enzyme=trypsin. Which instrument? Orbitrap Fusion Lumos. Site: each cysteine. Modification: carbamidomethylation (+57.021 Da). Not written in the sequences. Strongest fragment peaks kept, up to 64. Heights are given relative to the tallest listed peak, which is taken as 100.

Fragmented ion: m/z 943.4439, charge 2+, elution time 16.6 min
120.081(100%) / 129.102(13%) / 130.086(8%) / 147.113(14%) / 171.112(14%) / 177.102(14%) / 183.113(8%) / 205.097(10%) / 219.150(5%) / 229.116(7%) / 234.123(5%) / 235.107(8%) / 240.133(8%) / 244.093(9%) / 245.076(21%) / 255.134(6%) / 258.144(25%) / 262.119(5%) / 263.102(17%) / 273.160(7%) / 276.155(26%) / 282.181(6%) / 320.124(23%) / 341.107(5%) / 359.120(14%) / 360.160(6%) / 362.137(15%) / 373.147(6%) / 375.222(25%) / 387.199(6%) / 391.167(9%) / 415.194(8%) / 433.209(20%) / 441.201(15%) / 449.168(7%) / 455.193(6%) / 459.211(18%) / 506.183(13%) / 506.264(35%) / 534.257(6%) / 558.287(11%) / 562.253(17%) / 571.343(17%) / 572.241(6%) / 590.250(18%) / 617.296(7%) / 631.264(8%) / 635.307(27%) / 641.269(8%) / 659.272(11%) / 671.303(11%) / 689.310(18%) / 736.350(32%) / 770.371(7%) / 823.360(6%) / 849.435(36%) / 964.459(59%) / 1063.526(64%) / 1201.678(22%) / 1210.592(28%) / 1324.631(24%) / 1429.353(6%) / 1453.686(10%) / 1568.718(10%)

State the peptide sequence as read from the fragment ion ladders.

The precursor appears at m/z 943.4439 with charge 2+; its neutral mass is 1884.873 Da.

y ions read from the C-terminal end; the starting point is water plus a proton (19.018):
y1 147.113: +128.095 = K
y2 276.155: +129.042 = E
y3 375.222: +99.067 = V
y4 506.264: +131.042 = M
y5 635.307: +129.043 = E
y6 736.350: +101.043 = T
y7 849.435: +113.085 = L/I
y8 964.459: +115.024 = D
y9 1063.526: +99.067 = V
y10 1210.592: +147.066 = F
y11 1324.631: +114.039 = N
y12 1453.686: +129.055 = E
y13 1568.718: +115.032 = D
Mass difference, last y ion to MH+: 317.16 = an unresolved gap

b ladder, read from the N-terminal end, beginning with a proton (1.007):
b2 171.112: +170.105 = possibly A + V, or G + L/I
b4 433.209: +262.097 = possibly D + F, or M + M
b5 562.253: +129.044 = E
b7 823.360: +261.107 = possibly F + N

The complement of y 1568.718 lies 147.06 from b 171.112: F

So far the sequence reads <170.105>FDENFVDLTEMVEK, with masses in place of the unread parts. I and L are not distinguished.

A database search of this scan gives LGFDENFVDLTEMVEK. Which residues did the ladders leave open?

170.105: LG, 170.106 by calculation
Calculated mass 1884.882 Da; observed 1884.873 Da.

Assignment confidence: 0.99
Fragment ions:
147.113,y(1) +K
276.155,y(2) +E
375.222,y(3) +V
506.264,y(4) +M
635.307,y(5) +E
736.350,y(6) +T
849.435,y(7) +L
964.459,y(8) +D
1063.526,y(9) +V
1210.592,y(10) +F
1324.631,y(11) +N
1453.686,y(12) +E
1568.718,y(13) +D
171.112,b(2) +LG
433.209,b(4) +FD
562.253,b(5) +E
823.360,b(7) +NF
129.102,y(1)-H2O
130.086,y(1)-NH3
258.144,y(2)-H2O
617.296,y(5)-H2O
415.194,b(4)-H2O
659.272,b(6)-NH3
534.257,a(5)
177.102,internal GF-CO
205.097,internal GF
229.116,internal DL
234.123,internal NF-CO
235.107,internal FD-CO
244.093,internal EN
245.076,internal DE
262.119,internal NF
263.102,internal FD
320.124,internal GFD
341.107,internal DEN-H2O
359.120,internal DEN
360.160,internal EMV
362.137,internal TEM
449.168,internal GFDE
459.211,internal DLTE
506.183,internal FDEN
120.081,imm(F)